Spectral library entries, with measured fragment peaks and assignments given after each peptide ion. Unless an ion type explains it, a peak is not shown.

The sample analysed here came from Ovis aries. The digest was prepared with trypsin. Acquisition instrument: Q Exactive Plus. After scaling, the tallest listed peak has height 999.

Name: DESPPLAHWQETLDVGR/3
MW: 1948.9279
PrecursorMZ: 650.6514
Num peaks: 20
158.092 216 y1-17
159.092 420 imm(W)
175.119 711 y1
217.082 999 a2
245.076 897 b2
322.187 314 int(LAH)
331.208 782 y3
446.235 252 y4
516.291 197 int(PPLAH)
620.806 237 y10(2+)
660.368 372 y6
761.394 515 y13(2+)
789.412 345 y7
809.916 476 y14(2+)
917.469 435 y8
1103.543 807 y9
1240.603 372 y10
1311.639 239 y11
1521.778 199 y13
1522.782 252 y13 iso1
Chance of being right: 99%